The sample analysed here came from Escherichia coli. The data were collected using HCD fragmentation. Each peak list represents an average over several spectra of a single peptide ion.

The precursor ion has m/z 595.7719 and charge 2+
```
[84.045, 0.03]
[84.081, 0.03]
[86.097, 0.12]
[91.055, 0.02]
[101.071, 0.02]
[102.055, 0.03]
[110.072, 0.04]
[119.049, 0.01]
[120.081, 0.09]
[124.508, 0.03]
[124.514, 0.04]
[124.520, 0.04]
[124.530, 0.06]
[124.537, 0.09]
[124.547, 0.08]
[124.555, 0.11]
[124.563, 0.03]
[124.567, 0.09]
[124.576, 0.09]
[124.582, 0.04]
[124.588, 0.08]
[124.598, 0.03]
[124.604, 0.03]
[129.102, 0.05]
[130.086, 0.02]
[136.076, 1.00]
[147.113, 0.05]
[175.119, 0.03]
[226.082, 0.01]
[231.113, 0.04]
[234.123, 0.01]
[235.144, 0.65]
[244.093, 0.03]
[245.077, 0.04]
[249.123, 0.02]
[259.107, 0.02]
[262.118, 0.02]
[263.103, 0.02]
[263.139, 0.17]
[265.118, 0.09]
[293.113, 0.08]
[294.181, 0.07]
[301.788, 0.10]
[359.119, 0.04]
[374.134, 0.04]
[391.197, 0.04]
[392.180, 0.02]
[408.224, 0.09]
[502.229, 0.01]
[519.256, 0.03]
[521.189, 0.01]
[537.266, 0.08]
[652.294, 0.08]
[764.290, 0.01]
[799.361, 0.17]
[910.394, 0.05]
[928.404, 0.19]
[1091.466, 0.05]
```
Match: VYEFDENFK
P(correct): 99%
Other contenders: none in contention
Mods: none
Chemical formula: C56H75N11O18
Backbone bonds with an ion: 8 of 8
From protein: 2,3-bisphosphoglycerate-dependent phosphoglycerate mutase (gpmA, P62707)
Peaks accounted for:
```
[84.045, 0.03] (immonium E-H2O)
[84.081, 0.03] (immonium K-NH3)
[86.097, 0.12] (none)
[91.055, 0.02] (none)
[101.071, 0.02] (none)
[102.055, 0.03] (immonium E)
[110.072, 0.04] (none)
[119.049, 0.01] (none)
[120.081, 0.09] (immonium F)
[124.508, 0.03] (none)
[124.514, 0.04] (none)
[124.520, 0.04] (none)
[124.530, 0.06] (none)
[124.537, 0.09] (none)
[124.547, 0.08] (none)
[124.555, 0.11] (none)
[124.563, 0.03] (none)
[124.567, 0.09] (none)
[124.576, 0.09] (none)
[124.582, 0.04] (none)
[124.588, 0.08] (none)
[124.598, 0.03] (none)
[124.604, 0.03] (none)
[129.102, 0.05] (y1-H2O)
[130.086, 0.02] (y1-NH3)
[136.076, 1.00] (immonium Y)
[147.113, 0.05] (y1)
[175.119, 0.03] (none)
[226.082, 0.01] (int EN-H2O)
[231.113, 0.04] (none)
[234.123, 0.01] (int NF-CO)
[235.144, 0.65] (a2)
[244.093, 0.03] (int EN)
[245.077, 0.04] (int DE)
[249.123, 0.02] (none)
[259.107, 0.02] (none)
[262.118, 0.02] (int NF)
[263.103, 0.02] (int FD)
[263.139, 0.17] (b2)
[265.118, 0.09] (int YE-CO)
[293.113, 0.08] (int YE)
[294.181, 0.07] (y2)
[301.788, 0.10] (none)
[359.119, 0.04] (int DEN)
[374.134, 0.04] (none)
[391.197, 0.04] (y3-NH3)
[392.180, 0.02] (b3)
[408.224, 0.09] (y3)
[502.229, 0.01] (none)
[519.256, 0.03] (y4-H2O)
[521.189, 0.01] (int EFDE)
[537.266, 0.08] (y4)
[652.294, 0.08] (y5)
[764.290, 0.01] (none)
[799.361, 0.17] (y6)
[910.394, 0.05] (y7-H2O)
[928.404, 0.19] (y7)
[1091.466, 0.05] (y8)
```